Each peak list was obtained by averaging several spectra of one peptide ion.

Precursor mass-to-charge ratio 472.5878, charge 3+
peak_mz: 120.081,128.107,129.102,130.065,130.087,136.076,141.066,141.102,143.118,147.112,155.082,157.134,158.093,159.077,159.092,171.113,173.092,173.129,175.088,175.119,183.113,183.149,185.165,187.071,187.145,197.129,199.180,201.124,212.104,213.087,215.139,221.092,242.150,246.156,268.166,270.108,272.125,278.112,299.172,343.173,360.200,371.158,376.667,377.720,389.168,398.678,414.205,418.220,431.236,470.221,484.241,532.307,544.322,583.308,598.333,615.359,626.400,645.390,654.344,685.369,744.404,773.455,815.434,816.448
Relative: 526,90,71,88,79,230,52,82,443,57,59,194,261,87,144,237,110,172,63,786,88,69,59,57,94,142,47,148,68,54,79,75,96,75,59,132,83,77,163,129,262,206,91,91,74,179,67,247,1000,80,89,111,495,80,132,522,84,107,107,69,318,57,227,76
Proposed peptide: VTGETIAEALANAR
Certainty: near certain, 99%
Molecular formula: C59H102N18O22
Monoisotopic mass: 1414.7416 Da
Protein: Bifunctional protein PutA (putA, P09546)
Protein's organism: Escherichia coli
Fragment ions:
  175.119 y1
  246.156 y2
  360.200 y3
  431.236 y4
  544.322 y5
  615.359 y6
  744.404 y7
  815.434 y8
  201.124 b2
  158.093 y1-NH3
  343.173 y3-NH3
  414.205 y4-NH3
  598.333 y6-NH3
  183.113 b2-H2O
  470.221 b5-H2O
  583.308 b6-H2O
  654.344 b7-H2O
  173.129 a2
  141.066 internal-TG-H2O
  159.077 internal-TG
  187.071 internal-GE
  187.145 internal-TI-CO
  197.129 internal-TI-H2O
  215.139 internal-TI
  272.125 internal-AEA
  299.172 internal-LAN
  389.168 internal-TGET
  816.448 y8 isotope

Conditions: Taxonomy: Escherichia coli. Fragmented using HCD.